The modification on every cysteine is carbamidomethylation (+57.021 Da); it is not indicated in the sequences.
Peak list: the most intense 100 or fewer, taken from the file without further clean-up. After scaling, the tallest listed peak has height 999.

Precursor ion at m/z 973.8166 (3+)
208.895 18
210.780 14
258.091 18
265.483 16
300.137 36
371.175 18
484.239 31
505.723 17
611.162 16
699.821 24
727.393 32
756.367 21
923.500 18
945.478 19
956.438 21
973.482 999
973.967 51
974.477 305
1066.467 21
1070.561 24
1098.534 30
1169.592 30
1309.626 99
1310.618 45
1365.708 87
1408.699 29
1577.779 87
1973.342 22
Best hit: AKDTSSEEVNLSHIVPCEPVPEEKPK
Chance of being right: 0.60
Other possibilities: n/a
Measured neutral mass: 2918.428 Da
Assigned peaks:
PEEK internal	484.24
b13++	699.82
y6+	727.39
b14++	756.37
y8+	923.50
y11+	1309.63
y12+	1408.70

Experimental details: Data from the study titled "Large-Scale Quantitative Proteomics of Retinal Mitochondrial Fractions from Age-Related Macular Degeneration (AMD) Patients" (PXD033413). Organism of origin: Homo sapiens. The digesting enzyme was trypsin. Instrument used: Orbitrap Fusion Lumos.